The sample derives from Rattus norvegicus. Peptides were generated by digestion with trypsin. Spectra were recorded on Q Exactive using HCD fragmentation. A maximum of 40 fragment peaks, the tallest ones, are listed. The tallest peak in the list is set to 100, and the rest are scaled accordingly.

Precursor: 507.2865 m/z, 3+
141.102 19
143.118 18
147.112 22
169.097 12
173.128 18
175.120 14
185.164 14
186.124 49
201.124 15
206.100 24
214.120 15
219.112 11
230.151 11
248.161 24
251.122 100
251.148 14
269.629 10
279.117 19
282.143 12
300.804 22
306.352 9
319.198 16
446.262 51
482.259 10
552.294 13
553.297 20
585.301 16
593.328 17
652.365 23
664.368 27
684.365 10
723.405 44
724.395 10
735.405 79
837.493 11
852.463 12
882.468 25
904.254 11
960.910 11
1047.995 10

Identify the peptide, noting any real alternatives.
NVSLGNVLAVAYATK
Conf.: very strong, 99%

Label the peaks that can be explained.
186.124 → a2
723.405 → y7
248.161 → y2
652.365 → y6
147.112 → y1
553.297 → y5
319.198 → y3
585.301 → b6
214.120 → b2
230.151 → y2-H2O
482.259 → y4
684.365 → b7
Likely also present: MFAAFPTTK (2+), giving b2 279.117, y4 446.262, y5 593.328, y6 664.368, y7 735.405, y8 882.468